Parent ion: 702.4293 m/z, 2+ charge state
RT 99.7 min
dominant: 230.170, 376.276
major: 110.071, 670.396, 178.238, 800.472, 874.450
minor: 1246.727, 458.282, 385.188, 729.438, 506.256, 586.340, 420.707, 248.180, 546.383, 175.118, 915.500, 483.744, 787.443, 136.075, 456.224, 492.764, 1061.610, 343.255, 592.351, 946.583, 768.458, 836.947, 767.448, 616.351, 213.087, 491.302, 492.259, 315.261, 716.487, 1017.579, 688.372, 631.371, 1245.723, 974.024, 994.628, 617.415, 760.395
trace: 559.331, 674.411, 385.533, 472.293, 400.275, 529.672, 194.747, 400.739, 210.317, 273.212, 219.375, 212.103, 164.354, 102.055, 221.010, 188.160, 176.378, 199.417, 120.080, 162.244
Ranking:
  (+229.16)-IDTEVAGLK(+229.16) (0.99)
Molecular formula: C57[13C]8H112N12[15N]2O19
Calculated mass: 1402.8437 Da
Measured neutral mass: 1402.844 Da
Residues whose order the peaks leave open: none
Interpreted peaks:
ion	m/z
y1 +K(+229.16)	376.276
y3 +GL	546.383
y4 +A	617.415
y5 +V	716.487
y7 +TE	946.583
y8 +D	1061.610
b1 +(+229.16)-I	343.255
b2 +D	458.282
b3 +T	559.331
b4 +E	688.372
b5 +V	787.443
b7 +AG	915.500
a1	315.261
imm E	102.055
tag ion	230.170

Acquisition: The material is from Felis catus. Sample details: material: kidney cortex. Proteolytic enzyme: trypsin. Spectrometer: Orbitrap Fusion Lumos.